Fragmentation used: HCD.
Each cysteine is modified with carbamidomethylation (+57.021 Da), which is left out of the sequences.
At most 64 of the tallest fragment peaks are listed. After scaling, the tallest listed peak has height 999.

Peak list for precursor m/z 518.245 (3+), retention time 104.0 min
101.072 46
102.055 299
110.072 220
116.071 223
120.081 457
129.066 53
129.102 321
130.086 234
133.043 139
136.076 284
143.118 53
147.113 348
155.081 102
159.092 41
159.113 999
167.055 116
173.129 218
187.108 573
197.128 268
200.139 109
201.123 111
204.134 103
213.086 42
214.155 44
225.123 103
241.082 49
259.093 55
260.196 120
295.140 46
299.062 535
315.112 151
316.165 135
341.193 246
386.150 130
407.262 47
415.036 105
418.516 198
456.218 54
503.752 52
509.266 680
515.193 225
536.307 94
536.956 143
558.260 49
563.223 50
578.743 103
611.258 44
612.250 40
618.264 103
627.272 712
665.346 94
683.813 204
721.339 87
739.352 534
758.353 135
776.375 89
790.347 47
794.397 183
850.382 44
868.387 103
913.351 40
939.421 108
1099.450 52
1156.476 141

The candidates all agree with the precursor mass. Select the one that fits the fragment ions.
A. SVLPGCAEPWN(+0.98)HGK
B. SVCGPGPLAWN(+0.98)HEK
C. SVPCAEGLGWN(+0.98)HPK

Choice A (SVLPGCAEPWN(+0.98)HGK).

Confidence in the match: 99%
Marked peaks:
147.113 → y1
204.134 → y2
341.193 → y3
456.218 → y4
739.352 → y6
868.387 → y7
939.421 → y8
1099.450 → y9
1156.476 → y10
578.743 → y10++
627.272 → y11++
418.516 → y11+++
683.813 → y12++
187.108 → b2
129.102 → y1-H2O
130.086 → y1-NH3
850.382 → y7-H2O
618.264 → y11-H2O++
159.113 → a2
155.081 → internal-PG
315.112 → internal-PGC
386.150 → internal-PGCA
515.193 → internal-PGCAE
102.055 → imm(E)
110.072 → imm(H)
133.043 → imm(C(cam))
159.092 → imm(W)